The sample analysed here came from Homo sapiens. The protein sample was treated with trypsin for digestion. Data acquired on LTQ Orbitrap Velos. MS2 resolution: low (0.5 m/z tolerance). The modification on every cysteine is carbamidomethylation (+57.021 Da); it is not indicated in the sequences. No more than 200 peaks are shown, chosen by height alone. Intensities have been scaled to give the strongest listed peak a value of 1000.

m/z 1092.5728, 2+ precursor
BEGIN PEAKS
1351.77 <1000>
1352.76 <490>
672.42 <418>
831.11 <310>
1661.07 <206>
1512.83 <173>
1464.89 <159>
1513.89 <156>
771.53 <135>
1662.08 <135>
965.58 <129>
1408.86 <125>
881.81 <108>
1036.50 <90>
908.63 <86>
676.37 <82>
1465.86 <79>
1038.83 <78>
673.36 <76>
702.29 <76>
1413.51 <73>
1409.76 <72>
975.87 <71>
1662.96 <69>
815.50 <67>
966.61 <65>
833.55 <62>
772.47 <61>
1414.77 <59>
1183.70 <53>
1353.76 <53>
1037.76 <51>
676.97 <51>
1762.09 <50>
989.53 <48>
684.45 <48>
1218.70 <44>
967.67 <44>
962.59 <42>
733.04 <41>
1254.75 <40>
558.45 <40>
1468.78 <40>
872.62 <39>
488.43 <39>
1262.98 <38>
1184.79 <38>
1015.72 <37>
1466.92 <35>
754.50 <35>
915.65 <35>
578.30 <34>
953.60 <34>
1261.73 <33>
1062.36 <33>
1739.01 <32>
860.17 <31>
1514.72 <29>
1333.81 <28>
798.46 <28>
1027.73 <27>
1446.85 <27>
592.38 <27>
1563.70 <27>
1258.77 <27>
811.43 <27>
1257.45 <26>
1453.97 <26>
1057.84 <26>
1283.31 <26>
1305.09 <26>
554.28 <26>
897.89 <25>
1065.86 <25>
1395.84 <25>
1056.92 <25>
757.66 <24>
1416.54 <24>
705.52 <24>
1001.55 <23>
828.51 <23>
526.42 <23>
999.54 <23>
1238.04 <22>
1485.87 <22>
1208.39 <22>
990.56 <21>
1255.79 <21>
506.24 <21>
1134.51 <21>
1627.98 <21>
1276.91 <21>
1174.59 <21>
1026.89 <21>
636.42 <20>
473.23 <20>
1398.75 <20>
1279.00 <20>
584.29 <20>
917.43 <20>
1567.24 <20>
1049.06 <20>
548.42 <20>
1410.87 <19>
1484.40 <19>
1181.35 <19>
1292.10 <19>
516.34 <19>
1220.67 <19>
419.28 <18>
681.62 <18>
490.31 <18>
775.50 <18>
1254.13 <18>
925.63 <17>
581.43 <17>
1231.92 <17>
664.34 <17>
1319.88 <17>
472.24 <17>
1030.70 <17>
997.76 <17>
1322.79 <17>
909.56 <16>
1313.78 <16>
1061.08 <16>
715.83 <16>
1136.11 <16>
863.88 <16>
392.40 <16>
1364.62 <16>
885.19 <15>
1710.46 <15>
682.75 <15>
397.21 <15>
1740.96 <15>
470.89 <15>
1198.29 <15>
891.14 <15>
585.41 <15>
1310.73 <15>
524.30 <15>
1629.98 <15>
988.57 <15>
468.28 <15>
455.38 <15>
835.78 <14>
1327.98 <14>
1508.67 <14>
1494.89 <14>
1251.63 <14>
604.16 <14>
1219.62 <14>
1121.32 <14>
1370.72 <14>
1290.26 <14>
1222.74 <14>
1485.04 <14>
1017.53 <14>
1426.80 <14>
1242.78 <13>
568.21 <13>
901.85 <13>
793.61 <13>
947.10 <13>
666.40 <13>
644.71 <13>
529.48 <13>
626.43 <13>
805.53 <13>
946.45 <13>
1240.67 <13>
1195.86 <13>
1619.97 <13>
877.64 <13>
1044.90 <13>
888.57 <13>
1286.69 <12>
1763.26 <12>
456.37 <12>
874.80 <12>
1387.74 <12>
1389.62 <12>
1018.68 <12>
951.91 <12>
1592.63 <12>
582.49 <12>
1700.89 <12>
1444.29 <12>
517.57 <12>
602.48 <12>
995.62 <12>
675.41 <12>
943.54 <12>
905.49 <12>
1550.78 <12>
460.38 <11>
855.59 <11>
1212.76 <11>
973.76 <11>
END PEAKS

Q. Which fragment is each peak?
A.
b5-H2O	506.24
y11(2+)	592.38
y6	672.42
y6+i	673.36
y13(2+)	676.37
b7-H2O	702.29
y7-NH3	754.50
y7	771.53
y7+i	772.47
b8-H2O	815.50
y16(2+)	831.11
b8	833.55
y17(2+)	881.81
y8	908.63
y8+i	909.56
y9	965.58
y9+i	966.61
b10	1001.55
y10	1036.50
y11	1183.70
y11+i	1184.79
y12	1254.75
y12+i	1255.79
b13-H2O	1258.77
y13-H2O	1333.81
y13	1351.77
y13+i	1352.76
b14-H2O	1395.84
y14-H2O	1446.85
y14	1464.89
y14+i	1465.86
b15	1512.83
b15+i	1513.89
y16	1661.07
y16+i	1662.08
b17	1739.01
y17	1762.09
y17+i	1763.26

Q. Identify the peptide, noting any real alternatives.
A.
  SFGMTPVLPAFAGHVPEAVTR 0.99

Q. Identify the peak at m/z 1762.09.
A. The signal at m/z 1762.09 is annotated y17: the last 17 residues (TPVLPAFAGHVPEAVTR), charge 1+.

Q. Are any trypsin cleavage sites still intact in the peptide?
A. No site was missed.

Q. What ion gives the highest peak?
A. m/z 1351.77: y13, the last 13 residues (PAFAGHVPEAVTR), charge 1+.